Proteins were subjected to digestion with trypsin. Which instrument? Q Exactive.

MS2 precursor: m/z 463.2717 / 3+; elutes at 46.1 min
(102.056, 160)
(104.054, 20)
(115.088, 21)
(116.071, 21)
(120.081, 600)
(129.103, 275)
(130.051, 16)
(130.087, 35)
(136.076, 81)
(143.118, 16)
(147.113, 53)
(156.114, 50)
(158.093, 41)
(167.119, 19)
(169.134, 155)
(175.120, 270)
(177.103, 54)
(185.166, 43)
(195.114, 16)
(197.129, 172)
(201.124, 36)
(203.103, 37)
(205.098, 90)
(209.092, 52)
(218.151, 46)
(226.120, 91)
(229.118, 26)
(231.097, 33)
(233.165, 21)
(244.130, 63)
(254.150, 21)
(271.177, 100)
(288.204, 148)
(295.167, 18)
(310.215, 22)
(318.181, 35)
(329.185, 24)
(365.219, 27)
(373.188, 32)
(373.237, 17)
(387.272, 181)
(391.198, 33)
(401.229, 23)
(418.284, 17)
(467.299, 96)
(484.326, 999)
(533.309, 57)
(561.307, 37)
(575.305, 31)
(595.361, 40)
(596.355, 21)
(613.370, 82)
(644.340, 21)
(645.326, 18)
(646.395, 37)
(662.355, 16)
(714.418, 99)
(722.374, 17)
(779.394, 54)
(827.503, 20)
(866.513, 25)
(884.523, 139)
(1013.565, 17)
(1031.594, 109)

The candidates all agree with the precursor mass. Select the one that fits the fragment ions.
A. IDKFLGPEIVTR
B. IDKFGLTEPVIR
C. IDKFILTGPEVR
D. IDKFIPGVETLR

The answer is IDKFGLTEPVIR, option B. Matches among the b and y ions: 6 for A, 11 for B, 4 for C and 6 for D.

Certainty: near certain, 99%
Explained peaks:
imm. E: 102.056
imm. F: 120.081
y1-NH3: 158.093
internal PV-CO: 169.134
y1: 175.120
internal FG-CO: 177.103
internal PV: 197.129
a2: 201.124
internal TE-CO: 203.103
internal FG: 205.098
b2: 229.118
internal TE: 231.097
b4-NH3 2+: 244.130
y2-NH3: 271.177
y2: 288.204
internal PVI: 310.215
internal FGL: 318.181
b6-NH3 2+: 329.185
y3: 387.272
internal DKF: 391.198
y4-NH3: 467.299
y4: 484.326
a5: 533.309
b5: 561.307
y5-H2O: 595.361
y5: 613.370
y6: 714.418
y7: 827.503
y8-H2O: 866.513
y8: 884.523
y9: 1031.594